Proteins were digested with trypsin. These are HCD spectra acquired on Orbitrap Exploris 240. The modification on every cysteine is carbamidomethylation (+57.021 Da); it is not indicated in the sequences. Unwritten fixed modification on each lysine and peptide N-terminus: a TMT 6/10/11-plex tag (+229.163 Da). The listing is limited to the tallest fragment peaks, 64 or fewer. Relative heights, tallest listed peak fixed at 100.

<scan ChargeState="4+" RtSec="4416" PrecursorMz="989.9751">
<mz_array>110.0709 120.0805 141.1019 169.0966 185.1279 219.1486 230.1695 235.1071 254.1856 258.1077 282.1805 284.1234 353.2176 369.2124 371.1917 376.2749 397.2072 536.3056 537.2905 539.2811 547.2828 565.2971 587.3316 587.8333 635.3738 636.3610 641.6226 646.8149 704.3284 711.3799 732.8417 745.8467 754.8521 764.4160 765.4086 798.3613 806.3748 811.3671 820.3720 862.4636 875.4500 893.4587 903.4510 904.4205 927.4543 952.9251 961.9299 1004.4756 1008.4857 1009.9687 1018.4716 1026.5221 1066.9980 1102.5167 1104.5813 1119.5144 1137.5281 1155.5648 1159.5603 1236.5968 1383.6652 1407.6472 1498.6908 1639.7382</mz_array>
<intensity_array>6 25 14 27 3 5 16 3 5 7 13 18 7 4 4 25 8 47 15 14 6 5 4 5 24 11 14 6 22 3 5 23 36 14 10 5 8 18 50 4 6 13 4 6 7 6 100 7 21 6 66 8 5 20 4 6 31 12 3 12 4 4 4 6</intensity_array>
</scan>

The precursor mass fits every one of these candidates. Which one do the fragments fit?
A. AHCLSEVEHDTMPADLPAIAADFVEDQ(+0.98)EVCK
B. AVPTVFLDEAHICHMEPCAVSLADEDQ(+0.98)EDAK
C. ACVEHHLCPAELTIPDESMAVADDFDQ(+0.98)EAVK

Answer: A, AHCLSEVEHDTMPADLPAIAADFVEDQ(+0.98)EVCK. The counts of b and y ions that match are 26 for A, 1 for B and 2 for C.

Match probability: 0.98
Assigned peaks:
110.0709,imm(H)
120.0805,imm(F)
141.1019,internal PA-28
169.0966,internal PA
185.1279,internal AI
230.1695,intact tag
258.1077,internal AAD
282.1805,internal LPA
284.1234,internal PAD
353.2176,internal PAIA
371.1917,internal IAAD
376.2749,y1
397.2072,internal PADL
536.3056,y2
539.2811,internal PAIAAD
565.2971,internal PADLPA
635.3738,y3
641.6226,b15^3+
646.8149,b9^2+
704.3284,b10^2+
711.3799,b4
745.8467,b11-18^2+
754.8521,b11^2+
764.4160,y4
811.3671,b12-18^2+
820.3720,b12^2+
875.4500,y5-18
893.4587,y5
904.4205,b14^2+
927.4543,b6
952.9251,b15-18^2+
961.9299,b15^2+
1008.4857,y6
1018.4716,b16^2+
1026.5221,b7
1066.9980,b17^2+
1102.5167,b18^2+
1119.5144,y7-18
1137.5281,y7
1155.5648,b8
1236.5968,y8
1383.6652,y9
1407.6472,b10
1498.6908,y10
1639.7382,b12